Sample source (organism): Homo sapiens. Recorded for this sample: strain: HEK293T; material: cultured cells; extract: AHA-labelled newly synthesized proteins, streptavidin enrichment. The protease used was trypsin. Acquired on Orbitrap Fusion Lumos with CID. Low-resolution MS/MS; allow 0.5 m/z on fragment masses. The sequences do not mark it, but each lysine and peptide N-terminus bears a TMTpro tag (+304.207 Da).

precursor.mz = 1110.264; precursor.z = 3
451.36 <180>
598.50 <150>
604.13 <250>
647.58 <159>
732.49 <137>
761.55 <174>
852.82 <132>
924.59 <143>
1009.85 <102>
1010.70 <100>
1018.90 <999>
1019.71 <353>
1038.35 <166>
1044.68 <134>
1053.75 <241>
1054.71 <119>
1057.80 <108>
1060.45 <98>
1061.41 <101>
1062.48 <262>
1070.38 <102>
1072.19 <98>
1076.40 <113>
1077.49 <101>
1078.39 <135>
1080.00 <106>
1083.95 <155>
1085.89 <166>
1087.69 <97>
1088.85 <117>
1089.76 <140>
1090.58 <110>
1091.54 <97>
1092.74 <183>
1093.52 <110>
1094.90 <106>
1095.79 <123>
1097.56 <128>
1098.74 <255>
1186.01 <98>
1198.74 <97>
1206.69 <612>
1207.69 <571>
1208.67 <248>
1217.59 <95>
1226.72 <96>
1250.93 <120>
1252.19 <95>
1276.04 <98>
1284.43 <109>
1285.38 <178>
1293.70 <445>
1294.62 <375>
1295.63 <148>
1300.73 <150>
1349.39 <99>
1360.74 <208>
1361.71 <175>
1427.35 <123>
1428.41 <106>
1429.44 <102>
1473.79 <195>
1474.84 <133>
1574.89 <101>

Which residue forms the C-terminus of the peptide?
It is lysine (K).

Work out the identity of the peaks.
451.36 y1, 598.50 y2, 761.55 y3, 924.59 y4, 1206.69 y7, 1293.70 y8, 647.58 y8++, 1070.38 y16++, 732.49 b4, 1360.74 b10, 1473.79 b11, 1574.89 b12, 1018.90 b16++, 1207.69 y7 isotope, 1294.62 y8 isotope, 1361.71 b10 isotope, 1474.84 b11 isotope

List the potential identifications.
SNLLTQDNGILTFSNLSPGQYYFK (99%)

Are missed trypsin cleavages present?
Missed cleavages: none.